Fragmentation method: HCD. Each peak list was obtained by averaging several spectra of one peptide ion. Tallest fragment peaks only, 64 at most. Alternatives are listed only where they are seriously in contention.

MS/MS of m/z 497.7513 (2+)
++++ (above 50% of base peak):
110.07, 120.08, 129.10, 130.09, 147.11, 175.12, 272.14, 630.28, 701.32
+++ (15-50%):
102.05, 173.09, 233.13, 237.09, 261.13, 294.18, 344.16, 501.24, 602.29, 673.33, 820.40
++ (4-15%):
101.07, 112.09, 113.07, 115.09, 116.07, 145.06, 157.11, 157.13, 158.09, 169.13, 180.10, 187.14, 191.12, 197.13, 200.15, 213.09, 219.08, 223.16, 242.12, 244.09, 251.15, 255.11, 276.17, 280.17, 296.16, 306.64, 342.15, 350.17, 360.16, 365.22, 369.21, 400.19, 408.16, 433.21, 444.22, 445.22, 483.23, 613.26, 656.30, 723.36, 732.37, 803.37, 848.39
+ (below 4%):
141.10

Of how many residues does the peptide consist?
Its length is 9 residues.

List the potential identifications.
RN(deam)GATEAFK
Estimated confidence: high

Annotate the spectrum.
102.05 imm. E, 112.09 imm. R-NH3, 120.08 imm. F, 129.10 y1-H2O, 130.09 y1-NH3, 147.11 y1, 173.09 internal AT, 244.09 internal N(deam)GA, 255.11 b2-NH3, 272.14 b2, 276.17 y2-H2O, 294.18 y2, 306.64 b6-H2O(2+), 365.22 y3, 400.19 b4, 483.23 b5-H2O, 501.24 b5, 602.29 a6, 613.26 b6-NH3, 630.28 b6, 673.33 a7, 701.32 b7, 723.36 y7, 820.40 a8, 848.39 b8

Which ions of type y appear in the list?
y1, y2, y3 and y7.

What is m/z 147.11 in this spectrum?
The signal at m/z 147.11 is annotated y1: the last residue (K), charge 1+.